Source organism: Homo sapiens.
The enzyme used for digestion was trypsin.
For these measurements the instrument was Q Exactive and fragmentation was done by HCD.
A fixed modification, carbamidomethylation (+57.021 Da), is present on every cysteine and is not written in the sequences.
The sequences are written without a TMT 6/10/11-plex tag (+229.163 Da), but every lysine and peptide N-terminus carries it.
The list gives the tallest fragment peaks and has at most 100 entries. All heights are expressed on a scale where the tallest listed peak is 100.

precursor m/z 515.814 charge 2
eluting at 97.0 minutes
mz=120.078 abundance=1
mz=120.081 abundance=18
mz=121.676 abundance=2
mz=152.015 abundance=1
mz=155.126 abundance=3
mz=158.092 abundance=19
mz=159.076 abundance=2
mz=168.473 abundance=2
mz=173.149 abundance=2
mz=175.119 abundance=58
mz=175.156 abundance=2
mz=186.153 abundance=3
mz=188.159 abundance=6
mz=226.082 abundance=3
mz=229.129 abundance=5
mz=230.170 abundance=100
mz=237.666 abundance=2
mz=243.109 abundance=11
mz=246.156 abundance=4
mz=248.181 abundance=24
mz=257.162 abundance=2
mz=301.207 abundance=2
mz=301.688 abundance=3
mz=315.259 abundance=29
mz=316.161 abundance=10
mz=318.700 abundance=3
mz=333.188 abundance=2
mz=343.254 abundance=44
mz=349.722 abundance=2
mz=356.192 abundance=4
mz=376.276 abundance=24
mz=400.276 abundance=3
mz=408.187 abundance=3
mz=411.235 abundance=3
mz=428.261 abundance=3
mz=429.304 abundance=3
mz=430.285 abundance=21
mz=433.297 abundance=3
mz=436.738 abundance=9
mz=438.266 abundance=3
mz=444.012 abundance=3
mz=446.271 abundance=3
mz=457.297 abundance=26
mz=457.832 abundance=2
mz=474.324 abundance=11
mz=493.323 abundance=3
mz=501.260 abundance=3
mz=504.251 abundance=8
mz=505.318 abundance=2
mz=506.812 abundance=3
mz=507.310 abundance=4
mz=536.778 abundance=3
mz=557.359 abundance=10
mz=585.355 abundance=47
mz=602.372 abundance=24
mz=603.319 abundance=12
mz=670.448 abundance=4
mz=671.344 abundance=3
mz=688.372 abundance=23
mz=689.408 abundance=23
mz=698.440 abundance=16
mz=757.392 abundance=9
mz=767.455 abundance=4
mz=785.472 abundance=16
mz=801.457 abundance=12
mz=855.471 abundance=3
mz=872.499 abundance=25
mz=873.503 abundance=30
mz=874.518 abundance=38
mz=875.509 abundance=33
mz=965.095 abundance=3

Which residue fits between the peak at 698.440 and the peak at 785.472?
gap=87.032; residue=serine (S); residue mass=87.032

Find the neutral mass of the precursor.
From (m/z − 1.00728) × 2 we get 1029.613 Da.

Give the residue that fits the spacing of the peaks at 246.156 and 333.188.
The match is serine (S): gap 87.032, residue mass 87.032.

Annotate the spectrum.
175.119 [y1 +R], 246.156 [y2 +A], 333.188 [y3 +S], 446.271 [y4 +L], 688.372 [y6 +NQ], 343.254 [b1 +I], 457.297 [b2 +N], 585.355 [b3 +Q], 698.440 [b4 +L], 785.472 [b5 +S], 158.092 [y1-NH3], 229.129 [y2-NH3], 316.161 [y3-NH3], 428.261 [y4-H2O], 671.344 [y6-NH3], 767.455 [b5-H2O], 315.259 [a1], 429.304 [a2], 557.359 [a3], 670.448 [a4], 506.812 [precursor-H2O^2], 356.192 [int NQL], 230.170 [tag ion]

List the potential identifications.
INQLSAR
Confidence in the match: firm